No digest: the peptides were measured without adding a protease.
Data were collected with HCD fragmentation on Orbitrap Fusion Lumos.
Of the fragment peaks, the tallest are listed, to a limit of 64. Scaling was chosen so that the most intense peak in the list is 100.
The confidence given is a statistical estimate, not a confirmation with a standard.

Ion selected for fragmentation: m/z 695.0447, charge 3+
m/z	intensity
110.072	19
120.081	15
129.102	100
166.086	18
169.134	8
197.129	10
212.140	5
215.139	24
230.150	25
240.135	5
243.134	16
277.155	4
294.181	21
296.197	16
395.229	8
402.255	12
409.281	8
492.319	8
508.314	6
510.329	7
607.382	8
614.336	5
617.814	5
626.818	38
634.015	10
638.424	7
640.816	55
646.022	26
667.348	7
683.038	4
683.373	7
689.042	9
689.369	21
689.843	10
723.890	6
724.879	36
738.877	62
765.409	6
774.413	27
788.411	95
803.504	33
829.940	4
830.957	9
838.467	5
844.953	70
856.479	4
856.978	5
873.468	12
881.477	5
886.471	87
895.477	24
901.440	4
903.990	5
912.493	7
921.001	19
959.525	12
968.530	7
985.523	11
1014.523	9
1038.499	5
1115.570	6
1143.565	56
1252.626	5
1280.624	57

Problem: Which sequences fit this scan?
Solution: LEEATRVSQEHPVVLTKF
Confidence: near certain, 99%

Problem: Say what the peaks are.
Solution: Imm-H = 110.07, Imm-F = 120.08, y1 = 166.09, PV-CO internal = 169.13, PV internal = 197.13, TK-H2O internal = 212.14, a2 = 215.14, TK internal = 230.15, b2 = 243.13, y2-NH3 = 277.16, y2 = 294.18, PVV internal = 296.20, y3 = 395.23, y7++ = 402.26, PVVL internal = 409.28, y4 = 508.31, PVVLT internal = 510.33, y5 = 607.38, y16+++ = 614.34, PVVLTK internal = 638.42, b11++ = 640.82, precursor-H2O+++ = 689.04, precursor-NH3+++ = 689.37, b13++ = 738.88, b14++ = 788.41, y7 = 803.50, b15++ = 844.95, y15++ = 856.48, y15++ isotope = 856.98, b8 = 886.47, b16++ = 895.48, y16-NH3++ = 912.49, y16++ = 921.00, b17++ = 959.53, y17++ = 985.52, b9 = 1014.52, a10 = 1115.57, b10 = 1143.57, a11 = 1252.63, b11 = 1280.62